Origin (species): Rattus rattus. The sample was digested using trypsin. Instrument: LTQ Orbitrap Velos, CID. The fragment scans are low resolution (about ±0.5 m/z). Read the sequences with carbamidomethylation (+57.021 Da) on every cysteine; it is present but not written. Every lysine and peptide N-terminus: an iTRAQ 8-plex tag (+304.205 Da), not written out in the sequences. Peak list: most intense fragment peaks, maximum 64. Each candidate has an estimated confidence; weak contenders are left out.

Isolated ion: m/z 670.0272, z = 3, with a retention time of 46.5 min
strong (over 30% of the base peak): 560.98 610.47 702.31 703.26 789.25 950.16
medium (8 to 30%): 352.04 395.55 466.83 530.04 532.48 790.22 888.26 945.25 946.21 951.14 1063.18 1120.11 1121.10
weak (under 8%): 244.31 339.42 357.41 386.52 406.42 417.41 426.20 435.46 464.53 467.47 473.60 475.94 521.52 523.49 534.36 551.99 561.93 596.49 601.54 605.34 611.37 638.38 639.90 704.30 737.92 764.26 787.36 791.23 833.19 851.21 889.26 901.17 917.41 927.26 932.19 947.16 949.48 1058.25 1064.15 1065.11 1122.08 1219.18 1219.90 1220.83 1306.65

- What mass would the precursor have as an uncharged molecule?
  With 1.00728 as the proton mass, (m/z − 1.00728) × 3 = 2007.060 Da.

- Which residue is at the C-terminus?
  That is arginine (R).

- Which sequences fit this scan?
  TDQDSVIGVSPAVM[+15.9949]IR 99%

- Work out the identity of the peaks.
  352.04: y6 2+; 395.55: y7 2+; 530.04: y10 2+; 560.98: b8 2+; 610.47: b9 2+; 702.31: y6 or b11 2+; 764.26: b4; 787.36: b13 2+; 789.25: y7; 790.22: y7 iso1; 833.19: b5-H2O; 851.21: b5; 888.26: y8; 889.26: y8 iso1; 917.41: b15 2+; 932.19: b6-H2O; 945.25: y9; 946.21: y9 iso1; 950.16: b6; 951.14: b6 iso1; 1058.25: y10; 1063.18: b7; 1064.15: b7 iso1; 1120.11: b8

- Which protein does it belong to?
  MAP kinase-activating death domain protein (Madd, O08873, Rattus norvegicus), residues 1135 to 1150.